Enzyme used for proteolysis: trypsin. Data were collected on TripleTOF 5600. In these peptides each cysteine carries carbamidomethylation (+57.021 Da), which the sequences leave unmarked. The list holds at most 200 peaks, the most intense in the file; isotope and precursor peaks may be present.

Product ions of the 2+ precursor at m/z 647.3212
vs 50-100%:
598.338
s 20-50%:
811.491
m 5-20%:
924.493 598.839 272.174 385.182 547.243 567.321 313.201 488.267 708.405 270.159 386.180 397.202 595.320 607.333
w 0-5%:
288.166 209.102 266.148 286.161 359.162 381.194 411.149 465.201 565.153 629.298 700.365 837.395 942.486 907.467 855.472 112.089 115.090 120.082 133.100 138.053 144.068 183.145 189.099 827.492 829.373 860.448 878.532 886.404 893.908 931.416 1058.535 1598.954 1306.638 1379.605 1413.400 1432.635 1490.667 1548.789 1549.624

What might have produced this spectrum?
(ac)-ARDPILFS(ph)PR (prob. 0.99)

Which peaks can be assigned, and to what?
F immonium at 120.082, b2 at 270.159, y2 at 272.174, b3 at 385.182, y4-H3PO4 at 488.267, b5 at 595.320, precursor-H3PO4²⁺ at 598.338, precursor-H3PO4²⁺ iso1 at 598.839, b6 at 708.405, y7-H3PO4 at 811.491, b7 at 855.472, b8-H3PO4 at 924.493

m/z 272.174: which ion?
Assignment for m/z 272.174: y2, i.e. the last 2 residues (PR), charge 1+.

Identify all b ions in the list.
b2, b3, b5, b6 and b7.

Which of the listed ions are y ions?
y2.

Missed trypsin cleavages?
1, namely after R2.